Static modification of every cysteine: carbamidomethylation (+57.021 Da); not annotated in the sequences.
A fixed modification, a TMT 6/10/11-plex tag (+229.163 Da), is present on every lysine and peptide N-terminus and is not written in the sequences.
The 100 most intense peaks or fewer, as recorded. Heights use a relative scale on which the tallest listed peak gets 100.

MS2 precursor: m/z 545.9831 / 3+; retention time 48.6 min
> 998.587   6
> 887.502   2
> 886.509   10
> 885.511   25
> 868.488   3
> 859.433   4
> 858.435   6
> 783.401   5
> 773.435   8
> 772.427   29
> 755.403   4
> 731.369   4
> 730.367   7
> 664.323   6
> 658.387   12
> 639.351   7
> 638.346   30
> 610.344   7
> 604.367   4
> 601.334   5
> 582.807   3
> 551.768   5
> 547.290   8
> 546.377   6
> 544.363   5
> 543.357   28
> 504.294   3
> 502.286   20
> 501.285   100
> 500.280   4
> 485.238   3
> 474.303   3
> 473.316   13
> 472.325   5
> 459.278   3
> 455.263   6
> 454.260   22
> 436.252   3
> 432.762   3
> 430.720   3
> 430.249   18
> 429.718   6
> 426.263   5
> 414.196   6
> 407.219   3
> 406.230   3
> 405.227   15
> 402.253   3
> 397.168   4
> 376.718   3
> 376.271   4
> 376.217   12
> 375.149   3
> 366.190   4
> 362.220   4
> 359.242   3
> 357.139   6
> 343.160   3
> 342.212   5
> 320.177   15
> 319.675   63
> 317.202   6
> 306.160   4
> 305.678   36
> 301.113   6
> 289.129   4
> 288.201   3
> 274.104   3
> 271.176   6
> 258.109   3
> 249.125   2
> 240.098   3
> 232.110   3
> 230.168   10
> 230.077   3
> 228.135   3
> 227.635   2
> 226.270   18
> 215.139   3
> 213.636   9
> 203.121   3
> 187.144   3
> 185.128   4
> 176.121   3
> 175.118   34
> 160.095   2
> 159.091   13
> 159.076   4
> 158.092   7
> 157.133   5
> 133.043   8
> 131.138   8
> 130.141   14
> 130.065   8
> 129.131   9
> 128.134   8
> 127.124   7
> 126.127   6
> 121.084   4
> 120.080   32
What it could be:
* EAAHLLNDALAIR (99%)
Elemental formula: C69[13C]4H123N20[15N]O21
Theoretical neutral mass: 1634.9307 Da
Share of listed intensity explained: 62%
Cleavages seen: 11 of 12
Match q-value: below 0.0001
From protein: Kinesin light chain 2 (KLC2, Q9H0B6)
Species: Homo sapiens
Measured neutral mass: 1634.927 Da
Annotated peaks:
  126.127 reporter ion
  127.124 reporter ion
  128.134 reporter ion
  129.131 reporter ion
  130.141 reporter ion
  131.138 reporter ion
  157.133 int AL-CO
  158.092 y1-NH3
  175.118 y1
  176.121 y1 isotope
  185.128 int AL
  228.135 int LN
  230.077 int ND
  230.168 cleaved tag
  271.176 y2-NH3
  288.201 y2
  301.113 int NDA
  319.675 b4^2
  320.177 b4^2 isotope
  342.212 y3-NH3
  343.160 int LND
  359.242 y3
  376.217 b5^2
  376.718 b5^2 isotope
  402.253 a2
  414.196 int LNDA
  430.249 b2
  432.762 b6^2
  472.325 y4
  501.285 b3
  502.286 b3 isotope
  543.357 y5
  544.363 y5 isotope
  582.807 b9^2
  610.344 a4
  638.346 b4
  639.351 b4 isotope
  658.387 y6
  755.403 y7-NH3
  772.427 y7
  773.435 y7 isotope
  868.488 y8-NH3
  885.511 y8
  886.509 y8 isotope
  998.587 y9

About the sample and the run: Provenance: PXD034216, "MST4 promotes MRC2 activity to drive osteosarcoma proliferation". The analysed material came from Homo sapiens. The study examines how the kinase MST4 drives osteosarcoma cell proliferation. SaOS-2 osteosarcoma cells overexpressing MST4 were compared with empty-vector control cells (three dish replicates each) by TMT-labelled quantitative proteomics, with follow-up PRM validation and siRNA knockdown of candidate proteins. Sample details: strain: SaOS-2; material: osteosarcoma cells; tmt mix: MST4 overexpression and empty vector control, three replicates each. Proteolysis was carried out with trypsin. MS instrument: Orbitrap Fusion | fragmentation: HCD.